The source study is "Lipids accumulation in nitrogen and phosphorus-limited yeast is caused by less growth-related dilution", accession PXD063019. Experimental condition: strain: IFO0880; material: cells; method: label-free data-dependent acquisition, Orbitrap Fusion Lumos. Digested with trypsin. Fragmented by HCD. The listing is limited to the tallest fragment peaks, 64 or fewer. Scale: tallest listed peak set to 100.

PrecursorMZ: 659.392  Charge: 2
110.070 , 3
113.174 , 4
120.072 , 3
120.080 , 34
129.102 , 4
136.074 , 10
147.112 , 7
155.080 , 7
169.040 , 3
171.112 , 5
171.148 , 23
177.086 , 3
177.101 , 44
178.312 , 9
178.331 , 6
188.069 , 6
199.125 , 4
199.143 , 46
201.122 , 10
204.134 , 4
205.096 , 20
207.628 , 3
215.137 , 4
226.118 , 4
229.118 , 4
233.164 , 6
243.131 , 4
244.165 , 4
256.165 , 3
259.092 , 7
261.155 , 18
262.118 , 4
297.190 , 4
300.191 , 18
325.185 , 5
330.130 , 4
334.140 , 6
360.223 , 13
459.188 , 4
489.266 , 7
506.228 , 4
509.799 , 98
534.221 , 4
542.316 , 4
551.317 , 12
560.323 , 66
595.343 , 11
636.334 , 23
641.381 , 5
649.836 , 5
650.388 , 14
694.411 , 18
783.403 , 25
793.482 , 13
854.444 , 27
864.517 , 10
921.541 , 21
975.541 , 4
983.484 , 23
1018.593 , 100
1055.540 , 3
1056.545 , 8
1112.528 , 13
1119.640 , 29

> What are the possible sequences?
VVTPGAVVSFTLK
Estimated confidence: 99%

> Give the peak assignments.
120.080  imm. F
129.102  y1-H2O
147.112  y1
155.080  int(PG)
171.112  int(AV)
171.148  a2
199.143  b2
201.122  int(VT)
215.137  int(TL)
226.118  int(PGA)
300.191  b3
325.185  int(PGAV)
509.799  y10++
551.317  y11-H2O++
560.323  y11++
595.343  y5
650.388  parent-H2O++
694.411  y6
793.482  y7
864.517  y8
921.541  y9
1018.593  y10
1119.640  y11

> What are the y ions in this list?
y1, y5, y6, y7, y8, y9, y10 and y11.

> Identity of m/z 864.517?
Assignment for m/z 864.517: y8, i.e. the last 8 residues (AVVSFTLK), charge 1+.